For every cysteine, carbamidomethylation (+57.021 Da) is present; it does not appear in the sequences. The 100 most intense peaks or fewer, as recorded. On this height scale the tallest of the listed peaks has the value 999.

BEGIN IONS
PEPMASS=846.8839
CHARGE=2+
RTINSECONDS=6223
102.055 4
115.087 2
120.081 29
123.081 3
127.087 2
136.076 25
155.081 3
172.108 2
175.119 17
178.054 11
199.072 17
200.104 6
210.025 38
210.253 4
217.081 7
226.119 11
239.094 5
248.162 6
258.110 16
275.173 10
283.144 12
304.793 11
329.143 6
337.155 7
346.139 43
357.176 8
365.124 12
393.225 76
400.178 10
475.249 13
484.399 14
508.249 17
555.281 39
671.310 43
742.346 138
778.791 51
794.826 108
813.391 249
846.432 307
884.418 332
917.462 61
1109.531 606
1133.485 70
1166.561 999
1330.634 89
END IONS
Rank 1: ESFYGPQAAAYDAFR
Estimated confidence: 0.99
Precursor mass error: -2.8 ppm
Matched intensity: 75%
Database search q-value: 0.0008
Taxon: Chlamydomonas reinhardtii
Observed mass: 1691.753 Da
Order not fixed by the main ion series: E1-S2, F3-Y4, P6-Q7, A13-F14
Ion assignments:
a_1 102.06
immonium F 120.08
GP-CO internal 127.09
immonium Y 136.08
GP internal 155.08
QA-CO internal 172.11
y_1 175.12
b_2-H2O 199.07
QA internal 200.10
b_2 217.08
PQ internal 226.12
b_3-H2O 346.14
y_3 393.23
y_4 508.25
y_10++ 555.28
y_5 671.31
y_6 742.35
y_7 813.39
y_8 884.42
y_10 1109.53
y_11 1166.56

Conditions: The material is from Chlamydomonas reinhardtii. The sample: material: isolated lipid droplets; treatment: nitrogen starvation; genotype: abhd1-1 knockout. Protease: trypsin. The mass spectrometer used for acquisition was Q Exactive HF.